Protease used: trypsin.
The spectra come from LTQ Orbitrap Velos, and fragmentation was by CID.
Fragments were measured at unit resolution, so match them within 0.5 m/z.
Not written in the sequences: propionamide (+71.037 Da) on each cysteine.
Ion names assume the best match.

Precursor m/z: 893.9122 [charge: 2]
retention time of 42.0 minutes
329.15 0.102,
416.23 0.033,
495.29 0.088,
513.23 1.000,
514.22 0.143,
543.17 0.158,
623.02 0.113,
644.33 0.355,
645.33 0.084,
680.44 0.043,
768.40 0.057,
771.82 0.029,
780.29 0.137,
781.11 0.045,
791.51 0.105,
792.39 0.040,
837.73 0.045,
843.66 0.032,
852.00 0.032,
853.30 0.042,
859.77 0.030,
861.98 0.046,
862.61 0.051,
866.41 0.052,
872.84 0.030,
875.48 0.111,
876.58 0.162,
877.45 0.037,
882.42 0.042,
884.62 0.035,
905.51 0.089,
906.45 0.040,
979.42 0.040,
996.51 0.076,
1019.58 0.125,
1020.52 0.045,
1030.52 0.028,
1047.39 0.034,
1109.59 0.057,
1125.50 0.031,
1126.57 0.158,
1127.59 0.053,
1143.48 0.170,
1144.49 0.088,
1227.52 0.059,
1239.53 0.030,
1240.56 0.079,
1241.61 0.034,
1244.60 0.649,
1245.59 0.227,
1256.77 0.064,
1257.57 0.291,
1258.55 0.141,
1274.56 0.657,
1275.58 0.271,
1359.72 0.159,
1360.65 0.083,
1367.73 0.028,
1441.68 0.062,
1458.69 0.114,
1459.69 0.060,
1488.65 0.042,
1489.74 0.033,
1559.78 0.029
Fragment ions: y3 +PGR (329.15) | y4 +S (416.23) | y5 +P (513.23) | y6 +M (644.33) | y7 +F (791.51) | y8 +N (905.51) | y9 +N (1019.58) | y11 +PQ (1244.60) | y11++ (623.02) | y12 +D (1359.72) | y12++ (680.44) | y13 +E (1488.65) | y14 +A (1559.78) | y14++ (780.29) | b5 (543.17) | b7 +PQ (768.40) | b8 +N (882.42) | b9 +N (996.51) | b10 +F (1143.48) | b11 +M (1274.56) | b13 +PS (1458.69) | y5-H2O (495.29) | y11-NH3 (1227.52) | b9-NH3 (979.42) | b10-H2O (1125.50) | b10-NH3 (1126.57) | b11-NH3 (1257.57) | b13-NH3 (1441.68) | y5 isotope (514.22) | y6 isotope (645.33) | y7 isotope (792.39) | y8 isotope (906.45) | y9 isotope (1020.52) | b10-NH3 isotope (1127.59) | b10 isotope (1144.49) | y11 isotope (1245.59) | b11-NH3 isotope (1258.55) | b11 isotope (1275.58) | y12 isotope (1360.65) | b13 isotope (1459.69) | y13 isotope (1489.74)
Rank 1: INAEDPQNNFMPSPGR
Confidence: near certain, 99%
Calculated mass: 1785.8104 Da; Explained intensity: 85%; Bonds covered: 11 of 15; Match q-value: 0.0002; Measured neutral mass: 1785.810 Da; Order not shown by the fragments: I1-N2, P6-Q7, P14-R16